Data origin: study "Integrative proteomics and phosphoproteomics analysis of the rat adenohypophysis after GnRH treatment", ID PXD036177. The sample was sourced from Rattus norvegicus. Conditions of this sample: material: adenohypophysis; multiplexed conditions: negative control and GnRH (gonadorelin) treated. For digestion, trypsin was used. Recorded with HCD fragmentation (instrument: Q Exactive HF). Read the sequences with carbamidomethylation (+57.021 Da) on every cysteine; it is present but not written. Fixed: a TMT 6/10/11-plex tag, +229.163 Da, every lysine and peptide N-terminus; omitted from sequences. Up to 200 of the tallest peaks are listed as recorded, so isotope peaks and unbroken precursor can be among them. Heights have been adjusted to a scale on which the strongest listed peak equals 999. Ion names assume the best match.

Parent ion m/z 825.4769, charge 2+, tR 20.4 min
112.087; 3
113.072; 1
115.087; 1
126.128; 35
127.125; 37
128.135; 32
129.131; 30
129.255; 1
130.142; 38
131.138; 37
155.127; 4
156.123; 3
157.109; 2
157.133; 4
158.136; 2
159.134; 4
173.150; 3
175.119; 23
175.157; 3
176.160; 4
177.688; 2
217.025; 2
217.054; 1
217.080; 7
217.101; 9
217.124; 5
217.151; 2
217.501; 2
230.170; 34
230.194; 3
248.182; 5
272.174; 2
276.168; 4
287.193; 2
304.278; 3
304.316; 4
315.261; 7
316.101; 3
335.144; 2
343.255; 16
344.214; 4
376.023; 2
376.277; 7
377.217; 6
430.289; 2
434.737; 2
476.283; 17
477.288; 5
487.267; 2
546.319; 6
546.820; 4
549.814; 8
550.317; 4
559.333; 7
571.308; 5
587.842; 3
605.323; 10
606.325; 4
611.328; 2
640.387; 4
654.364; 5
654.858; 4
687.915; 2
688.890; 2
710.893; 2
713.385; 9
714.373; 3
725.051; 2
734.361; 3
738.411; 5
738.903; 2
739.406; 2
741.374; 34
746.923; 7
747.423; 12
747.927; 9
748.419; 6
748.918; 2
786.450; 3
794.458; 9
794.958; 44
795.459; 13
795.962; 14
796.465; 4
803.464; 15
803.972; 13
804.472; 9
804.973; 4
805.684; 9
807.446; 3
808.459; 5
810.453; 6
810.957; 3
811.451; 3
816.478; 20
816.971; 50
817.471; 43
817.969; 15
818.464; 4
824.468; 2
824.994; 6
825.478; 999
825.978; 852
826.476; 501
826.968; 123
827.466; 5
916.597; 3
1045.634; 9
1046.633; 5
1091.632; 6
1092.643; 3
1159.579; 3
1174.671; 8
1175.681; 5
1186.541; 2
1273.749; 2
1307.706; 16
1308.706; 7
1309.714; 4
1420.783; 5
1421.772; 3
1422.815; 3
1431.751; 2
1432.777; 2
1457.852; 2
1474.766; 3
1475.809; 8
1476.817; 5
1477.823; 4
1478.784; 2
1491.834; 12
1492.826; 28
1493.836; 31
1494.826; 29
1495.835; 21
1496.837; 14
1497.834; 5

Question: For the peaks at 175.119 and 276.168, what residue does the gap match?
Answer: The step is 101.049; threonine (T) has residue mass 101.048 and matches it.

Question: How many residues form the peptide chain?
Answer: 10 residues.

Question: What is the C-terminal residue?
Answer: It is arginine (R).

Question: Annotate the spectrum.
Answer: immonium R-NH3 (112.087); reporter ion (126.128); reporter ion (127.125); reporter ion (128.135); reporter ion (129.131); reporter ion (130.142); reporter ion (131.138); y1-H2O (157.109); y1 (175.119); whole tag (230.170); y2 (276.168); a1 (315.261); b1 (343.255); y3 (377.217); b2 (430.289); y4 (476.283); y4 M+1 (477.288); y7^2+ (546.319); y7^2+ M+1 (546.820); b3 (559.333); b6^2+ (587.842); y5 (605.323); y5 M+1 (606.325); y9^2+ (654.364); y6 (734.361); precursor-H2O^2+ (816.478); precursor-NH3^2+ (816.971); precursor-NH3^2+ M+1 (817.471); precursor-NH3^2+ M+2 (817.969); precursor-NH3^2+ M+3 (818.464); precursor^2+ (825.478); precursor^2+ M+1 (825.978); precursor^2+ M+2 (826.476); b4 (916.597); b5 (1045.634); b5 M+1 (1046.633); y7 (1091.632); y7 M+1 (1092.643); b6 (1174.671); b6 M+1 (1175.681); b7 (1273.749); y9 (1307.706); y9 M+1 (1308.706); y9 M+2 (1309.714)

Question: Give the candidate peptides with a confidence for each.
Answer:
1. ISEKEEVTTR: very high, 99%

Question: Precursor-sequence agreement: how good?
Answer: The theoretical value, m/z 825.4773, yields a relative error of -0.5 ppm.